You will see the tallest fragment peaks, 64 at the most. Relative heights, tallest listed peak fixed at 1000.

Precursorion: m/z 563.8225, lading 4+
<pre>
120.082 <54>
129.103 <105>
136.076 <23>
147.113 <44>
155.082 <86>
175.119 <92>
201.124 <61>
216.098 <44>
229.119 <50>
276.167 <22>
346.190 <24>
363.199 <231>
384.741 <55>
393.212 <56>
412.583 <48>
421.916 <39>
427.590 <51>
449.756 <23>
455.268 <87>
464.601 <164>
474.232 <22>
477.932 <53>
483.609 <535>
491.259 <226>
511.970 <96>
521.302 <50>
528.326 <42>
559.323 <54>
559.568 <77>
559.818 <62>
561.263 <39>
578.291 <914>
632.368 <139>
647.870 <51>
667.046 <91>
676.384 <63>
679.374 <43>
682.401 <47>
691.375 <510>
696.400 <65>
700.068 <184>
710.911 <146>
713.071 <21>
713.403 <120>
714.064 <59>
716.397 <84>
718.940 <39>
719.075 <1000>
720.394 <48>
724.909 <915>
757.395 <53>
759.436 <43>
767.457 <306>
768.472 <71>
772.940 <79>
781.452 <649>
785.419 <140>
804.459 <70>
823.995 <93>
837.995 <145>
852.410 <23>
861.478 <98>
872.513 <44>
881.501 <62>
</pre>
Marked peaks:
y1 +R: 175.119
y2 +T: 276.167
y3 +S: 363.199
y4 +Q: 491.259
y5 +S: 578.291
y6 +L: 691.375
y6^2+: 346.190
y7 +L: 804.459
y8 +G: 861.478
y19^3+: 667.046
y20^3+ +V: 700.068
y21^3+ +G: 719.075
b2 +PG: 155.082
b13^2+: 632.368
b13^3+: 421.916
b14^2+ +Q: 696.400
b14^3+: 464.601
b15^2+ +G: 724.909
b15^3+: 483.609
b16^2+ +L: 781.452
b16^3+: 521.302
b17^2+ +L: 837.995
y4-NH3: 474.232
y5-NH3: 561.263
b15-NH3^2+: 716.397
b16-NH3^2+: 772.940
b18-H2O^2+: 872.513
precursor-H2O^4+: 559.323
precursor-NH3^4+: 559.568
int LS: 201.124
int SQ: 216.098
precursor-NH3^4+ M+1: 559.818
Peptide: PGVGGVRSRVGIQQGLLSQSTR - firm, 99%
Mods: none
Theoretical neutral mass: 2251.2509 Da
Precursor error: +4.4 ppm
Matched intensity: 75%
Bond coverage: 12 of 21
Observed mass: 2251.261 Da
Order not shown by the fragments: G4-Q13

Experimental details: The specimen is from Homo sapiens. The digestion used trypsin. These are HCD spectra.